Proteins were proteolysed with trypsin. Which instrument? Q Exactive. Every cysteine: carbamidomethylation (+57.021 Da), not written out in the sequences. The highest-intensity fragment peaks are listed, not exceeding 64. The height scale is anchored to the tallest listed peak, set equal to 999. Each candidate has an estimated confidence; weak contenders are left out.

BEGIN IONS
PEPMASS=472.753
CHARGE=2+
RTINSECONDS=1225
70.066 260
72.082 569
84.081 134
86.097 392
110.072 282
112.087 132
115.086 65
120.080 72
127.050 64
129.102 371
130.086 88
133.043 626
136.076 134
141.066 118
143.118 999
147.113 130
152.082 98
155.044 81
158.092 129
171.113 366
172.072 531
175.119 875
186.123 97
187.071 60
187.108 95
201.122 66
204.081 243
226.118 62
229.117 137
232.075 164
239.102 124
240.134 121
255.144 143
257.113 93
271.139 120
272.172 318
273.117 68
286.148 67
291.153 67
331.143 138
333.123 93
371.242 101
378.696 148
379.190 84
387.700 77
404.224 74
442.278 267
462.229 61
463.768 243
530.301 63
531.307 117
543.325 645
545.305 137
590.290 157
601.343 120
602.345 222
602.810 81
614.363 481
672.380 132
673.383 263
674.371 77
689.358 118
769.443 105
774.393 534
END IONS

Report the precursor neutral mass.
The value is 943.491 Da, the product of (m/z − 1.00728) and 2.

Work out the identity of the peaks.
175.12 (y1 +R), 272.17 (y2 +P), 371.24 (y3 +V), 442.28 (y4 +A), 543.33 (y5 +T), 614.36 (y6 +A), 774.39 (y7 +C), 387.70 (y7++), 171.11 (b2 +AV), 331.14 (b3 +C), 158.09 (y1-NH3), 255.14 (y2-NH3), 378.70 (y7-H2O++), 379.19 (y7-NH3++), 143.12 (a2), 204.08 (int. CA-CO), 232.08 (int. CA), 333.12 (int. CAT), 70.07 (immonium P), 72.08 (immonium V), 112.09 (immonium R-NH3), 133.04 (immonium C(cam))

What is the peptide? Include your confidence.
{"AVCATAVPR": "confident"}
Probable co-eluting peptide: GNVAAANLGR/2 at m/z 471.76, with 172.07 (b2), 271.14 (b3), 530.30 (y5), 601.34 (y6), 672.38 (y7)